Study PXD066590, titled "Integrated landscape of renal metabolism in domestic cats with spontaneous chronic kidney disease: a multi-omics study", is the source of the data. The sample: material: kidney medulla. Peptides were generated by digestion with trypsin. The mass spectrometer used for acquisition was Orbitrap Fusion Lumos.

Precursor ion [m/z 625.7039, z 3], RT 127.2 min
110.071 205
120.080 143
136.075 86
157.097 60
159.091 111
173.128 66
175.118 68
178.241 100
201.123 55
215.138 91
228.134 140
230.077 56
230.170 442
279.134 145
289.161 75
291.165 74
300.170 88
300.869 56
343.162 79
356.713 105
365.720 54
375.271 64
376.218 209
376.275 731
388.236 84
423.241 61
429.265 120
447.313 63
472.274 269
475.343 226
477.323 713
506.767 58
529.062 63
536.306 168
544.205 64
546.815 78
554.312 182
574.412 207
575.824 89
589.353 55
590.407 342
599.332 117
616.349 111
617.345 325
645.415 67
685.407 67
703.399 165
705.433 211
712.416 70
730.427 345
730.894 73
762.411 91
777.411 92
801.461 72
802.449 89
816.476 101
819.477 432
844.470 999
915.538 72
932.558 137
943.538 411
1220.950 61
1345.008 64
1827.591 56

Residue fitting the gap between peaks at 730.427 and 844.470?
The gap amounts to 114.043; the matching residue is asparagine (N) at residue mass 114.043.

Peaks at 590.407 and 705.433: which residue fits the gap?
The separation is 115.026, consistent with aspartate (D) at residue mass 115.027.

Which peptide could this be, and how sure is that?
(tmt)-AQTSLNVLNDLTK(tmt) (99%)

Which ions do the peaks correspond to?
844.470 b6 | 376.275 y1 | 477.323 y2 | 230.170 tag ion | 819.477 y5 | 943.538 b7 | 730.427 b5 | 590.407 y3 | 617.345 b4 | 705.433 y4 | 228.134 internal-LN | 932.558 y6 | 429.265 b2 | 599.332 b4-H2O | 816.476 a6 | 215.138 internal-LT | 802.449 y5-NH3 | 343.162 internal-LND | 915.538 y6-NH3 | 801.461 y5-H2O | 712.416 b5-H2O | 173.128 internal-SL-CO | 230.077 internal-ND | 589.353 a4 | 201.123 internal-SL

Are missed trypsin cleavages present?
None.

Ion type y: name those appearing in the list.
y1, y2, y3, y4, y5 and y6.

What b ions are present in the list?
b2, b4, b5, b6 and b7.

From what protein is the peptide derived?
Utrophin (UTRN, A0ABI7X2K6), residues 933 to 945.